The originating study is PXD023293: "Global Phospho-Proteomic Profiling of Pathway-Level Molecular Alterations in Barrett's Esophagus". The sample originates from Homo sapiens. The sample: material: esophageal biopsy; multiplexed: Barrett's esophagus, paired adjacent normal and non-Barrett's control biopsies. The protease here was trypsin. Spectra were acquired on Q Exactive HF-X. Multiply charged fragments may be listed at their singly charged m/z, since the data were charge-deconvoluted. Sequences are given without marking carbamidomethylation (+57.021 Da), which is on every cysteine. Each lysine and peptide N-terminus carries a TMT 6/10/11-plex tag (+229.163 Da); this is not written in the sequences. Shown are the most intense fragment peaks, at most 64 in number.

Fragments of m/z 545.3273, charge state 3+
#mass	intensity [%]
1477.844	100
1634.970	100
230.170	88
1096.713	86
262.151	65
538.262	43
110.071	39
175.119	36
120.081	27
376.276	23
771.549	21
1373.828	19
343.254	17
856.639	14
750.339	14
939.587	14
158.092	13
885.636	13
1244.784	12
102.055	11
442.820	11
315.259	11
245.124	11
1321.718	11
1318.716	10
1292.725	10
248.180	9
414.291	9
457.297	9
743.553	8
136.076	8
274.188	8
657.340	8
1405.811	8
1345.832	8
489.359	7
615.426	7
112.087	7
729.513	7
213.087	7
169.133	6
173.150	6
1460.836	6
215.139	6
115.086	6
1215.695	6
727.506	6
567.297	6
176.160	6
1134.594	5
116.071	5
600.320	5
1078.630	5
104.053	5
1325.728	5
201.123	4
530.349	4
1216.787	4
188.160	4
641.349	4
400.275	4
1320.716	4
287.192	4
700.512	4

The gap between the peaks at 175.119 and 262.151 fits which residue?
Gap 87.032: serine (S), residue mass 87.032.

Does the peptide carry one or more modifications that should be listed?
No, there is none to report.

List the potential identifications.
* LAKLPDFESR | 99%

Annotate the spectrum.
tag ion 230.170; b(6) 1096.713; y(2) 262.151; y(4) 538.262; y(1) 175.119; imm. F 120.081; b(3) 771.549; b(1) 343.254; y(6) 750.339; y(1)-NH3 158.092; imm. E 102.055; b(4) 2+ 442.820; a(1) 315.259; y(2)-NH3 245.124; b(2) 414.291; a(3) 743.553; imm. R-NH3 112.087

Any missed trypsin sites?
Missed after K3; count 1.

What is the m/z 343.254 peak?
m/z 343.254 corresponds to b(1), i.e. the first residue (L), charge 1+.